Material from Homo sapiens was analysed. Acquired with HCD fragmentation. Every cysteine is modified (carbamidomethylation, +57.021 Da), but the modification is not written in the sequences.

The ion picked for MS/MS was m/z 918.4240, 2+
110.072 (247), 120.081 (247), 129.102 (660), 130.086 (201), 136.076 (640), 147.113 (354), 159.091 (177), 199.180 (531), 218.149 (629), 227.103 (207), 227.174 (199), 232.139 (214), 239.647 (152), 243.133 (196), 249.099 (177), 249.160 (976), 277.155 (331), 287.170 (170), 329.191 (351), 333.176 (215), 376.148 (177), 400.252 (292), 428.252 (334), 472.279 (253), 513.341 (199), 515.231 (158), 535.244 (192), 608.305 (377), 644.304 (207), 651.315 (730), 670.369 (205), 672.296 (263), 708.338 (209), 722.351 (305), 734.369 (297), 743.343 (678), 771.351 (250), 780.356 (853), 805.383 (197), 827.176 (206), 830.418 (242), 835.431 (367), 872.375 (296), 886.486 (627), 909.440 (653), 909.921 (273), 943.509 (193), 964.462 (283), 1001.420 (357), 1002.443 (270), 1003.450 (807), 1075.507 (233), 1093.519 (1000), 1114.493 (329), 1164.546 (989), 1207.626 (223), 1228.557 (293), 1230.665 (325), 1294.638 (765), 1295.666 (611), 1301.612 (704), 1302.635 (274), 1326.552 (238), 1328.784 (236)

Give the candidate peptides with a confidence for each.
{"YLEEHAEELNFQDAK": "99%"}

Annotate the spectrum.
1093.52: y9+; 1164.55: y10+; 249.16: a2+; 780.36: y13++; 651.32: y11++; 1301.61: y11+; 743.34: b6+; 129.10: y1-H2O+; 136.08: Y immonium; 218.15: y2+; 608.31: y5+; 835.43: y7+; 1001.42: b8+; 147.11: y1+; 277.16: b2+; 1114.49: b9+; 722.35: y6+; 872.38: b7+; 1228.56: b10+; 964.46: y8+; 909.92: p-NH3++; 672.30: b5+; 771.35: y13-H2O++; 110.07: H immonium; 120.08: F immonium; 1075.51: y9-H2O+; 333.18: y3+; 644.30: a5+; 130.09: y1-NH3+; 243.13: internal-LE; 535.24: b4+